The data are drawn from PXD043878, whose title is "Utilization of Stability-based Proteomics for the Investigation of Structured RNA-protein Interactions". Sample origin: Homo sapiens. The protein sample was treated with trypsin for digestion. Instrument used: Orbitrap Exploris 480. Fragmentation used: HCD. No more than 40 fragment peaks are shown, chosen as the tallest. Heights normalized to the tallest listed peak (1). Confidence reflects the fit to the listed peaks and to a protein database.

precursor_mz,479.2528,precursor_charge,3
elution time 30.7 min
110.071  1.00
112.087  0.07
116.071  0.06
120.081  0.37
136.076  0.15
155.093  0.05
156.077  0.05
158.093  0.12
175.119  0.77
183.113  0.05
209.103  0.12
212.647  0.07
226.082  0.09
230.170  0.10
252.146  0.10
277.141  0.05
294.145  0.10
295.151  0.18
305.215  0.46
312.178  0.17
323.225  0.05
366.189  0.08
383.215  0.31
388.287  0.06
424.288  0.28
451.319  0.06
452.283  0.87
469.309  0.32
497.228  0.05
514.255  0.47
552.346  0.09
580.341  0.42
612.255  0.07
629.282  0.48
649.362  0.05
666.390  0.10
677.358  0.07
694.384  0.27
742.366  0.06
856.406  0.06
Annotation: y1 175.12; y2 312.18; y3 383.22; y4 514.26; y5 629.28; y6 742.37; y7 856.41; b1 452.28; b2 580.34; b3 694.38; y1-NH3 158.09; y2-NH3 295.15; y3-NH3 366.19; y4-NH3 497.23; y5-NH3 612.26; b3-NH3 677.36; a1 424.29; a2 552.35; a3 666.39; internal AH 209.10; Imm-H 110.07; Imm-R-NH3 112.09; Imm-F 120.08; intact tag 305.22
Best hit: [TMTpro]-FQNLDMAHR [99%]
Theoretical neutral mass: 1434.7363 Da; Mass error: +0.2 ppm; Intensity explained: 83%; Backbone bonds with an ion: 8 of 8; Organism: Homo sapiens; Observed mass: 1434.737 Da; Order taken from the database: none